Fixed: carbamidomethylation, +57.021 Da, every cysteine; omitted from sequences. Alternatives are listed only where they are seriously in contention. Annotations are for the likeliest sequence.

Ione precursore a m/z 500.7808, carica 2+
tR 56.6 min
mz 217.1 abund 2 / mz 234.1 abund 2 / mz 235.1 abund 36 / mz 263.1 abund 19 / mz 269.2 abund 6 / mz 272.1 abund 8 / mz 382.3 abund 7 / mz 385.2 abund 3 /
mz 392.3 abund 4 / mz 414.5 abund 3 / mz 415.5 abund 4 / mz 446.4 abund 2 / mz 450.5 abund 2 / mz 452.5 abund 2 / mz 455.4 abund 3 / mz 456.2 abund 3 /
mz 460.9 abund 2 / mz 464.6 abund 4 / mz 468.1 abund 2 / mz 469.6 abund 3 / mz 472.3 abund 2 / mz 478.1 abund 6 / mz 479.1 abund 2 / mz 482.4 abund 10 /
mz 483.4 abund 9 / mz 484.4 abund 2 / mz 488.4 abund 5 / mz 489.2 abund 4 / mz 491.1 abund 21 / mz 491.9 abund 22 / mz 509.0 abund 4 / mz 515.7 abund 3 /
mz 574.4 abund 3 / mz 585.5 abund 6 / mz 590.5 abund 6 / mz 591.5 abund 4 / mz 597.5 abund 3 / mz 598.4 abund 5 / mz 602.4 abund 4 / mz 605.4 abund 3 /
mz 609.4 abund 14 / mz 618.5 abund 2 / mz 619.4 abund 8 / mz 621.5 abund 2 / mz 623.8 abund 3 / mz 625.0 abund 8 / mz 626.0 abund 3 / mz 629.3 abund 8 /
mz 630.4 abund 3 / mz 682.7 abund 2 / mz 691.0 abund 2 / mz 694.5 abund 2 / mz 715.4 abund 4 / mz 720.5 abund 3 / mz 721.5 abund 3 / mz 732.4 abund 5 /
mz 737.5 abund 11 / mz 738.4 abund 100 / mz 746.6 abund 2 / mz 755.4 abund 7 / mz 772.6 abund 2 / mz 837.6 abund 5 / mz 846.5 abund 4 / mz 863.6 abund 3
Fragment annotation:
mz,ion
269.2,y2 +NK(+8.01)
382.3,y3 +L
609.4,y5 +NI
738.4,y6 +E
263.1,b2 +YV
392.3,b3 +E
619.4,b5 +NI
732.4,b6 +L
846.5,b7 +N
720.5,y6-H2O
602.4,b5-NH3
715.4,b6-NH3
235.1,a2
491.9,prec-H2O++
Leading candidate: YVENILNK(+8.01) - 0.99
PTMs: a heavy SILAC label on K8 | Molecular formula: C39[13C]6H73N9[15N]2O14 | Theoretical neutral mass: 999.5480 Da | Mass error: -1.0 ppm | Intensity explained: 53% | Cleavages seen: 5 of 7 | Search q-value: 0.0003 | Protein: Riboflavin synthase (ribB, A0A0H3KH68) | Taxon: Staphylococcus aureus | Measured neutral mass: 999.547 Da | Residues whose order the peaks leave open: Y1-V2, N4-I5

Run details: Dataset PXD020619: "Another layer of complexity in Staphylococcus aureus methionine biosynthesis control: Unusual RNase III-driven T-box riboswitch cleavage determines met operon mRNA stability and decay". The sample was prepared from Staphylococcus aureus subsp. aureus str. Newman. Digested with trypsin. Ion dissociation was performed by CID. Expect fragment mass errors of up to 0.5 m/z.